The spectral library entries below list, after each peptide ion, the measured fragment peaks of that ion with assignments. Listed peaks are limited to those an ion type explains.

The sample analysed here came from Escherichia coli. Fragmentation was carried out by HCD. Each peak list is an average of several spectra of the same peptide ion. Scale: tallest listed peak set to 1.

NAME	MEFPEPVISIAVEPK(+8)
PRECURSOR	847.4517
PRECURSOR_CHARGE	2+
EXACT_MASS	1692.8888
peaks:
1060.647 <0.254> [y10]
864.526 <0.254> [y8]
751.442 <0.269> [y7]
581.365 <0.195> [internal-PVISIA]
551.326 <0.197> [y5]
536.307 <0.119> [internal-PEPVI]
423.223 <0.240> [internal-PEPV]
408.158 <0.105> [b3]
397.243 <0.200> [internal-PVIS]
371.228 <0.108> [internal-SIAV]
363.211 <0.338> [y3-H2O]
324.154 <0.136> [internal-PEP]
310.211 <0.333> [internal-PVI]
272.160 <0.152> [internal-SIA]
261.090 <1.000> [b2]
252.179 <0.733> [y2]
245.128 <0.180> [internal-FP]
234.168 <0.126> [y2-H2O]
233.095 <0.909> [a2]
217.133 <0.161> [internal-FP-CO]
197.128 <0.681> [internal-PV]
185.127 <0.137> [internal-IA]
171.112 <0.112> [internal-AV]
169.133 <0.624> [internal-PV-CO]
155.127 <0.171> [y1]
137.116 <0.271> [y1-H2O]
120.081 <0.876> [Imm-F]
104.053 <0.428> [Imm-M]
102.055 <0.159> [Imm-E]
Estimated confidence: 0.99

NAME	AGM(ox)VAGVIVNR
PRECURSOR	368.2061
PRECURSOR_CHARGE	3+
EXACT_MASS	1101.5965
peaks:
827.510 <0.202> [y8]
728.441 <1.000> [y7]
711.416 <0.026> [y7-NH3]
657.404 <0.796> [y6]
600.384 <0.111> [y5]
501.314 <0.275> [y4]
388.230 <0.130> [y3]
371.203 <0.047> [y3-NH3]
341.218 <0.026> [internal-AGVI]
289.161 <0.062> [y2]
272.135 <0.065> [y2-NH3]
175.119 <0.162> [y1]
171.113 <0.062> [internal-VA]
143.118 <0.052> [internal-VA-CO]
129.066 <0.041> [b2]
Estimated confidence: 0.99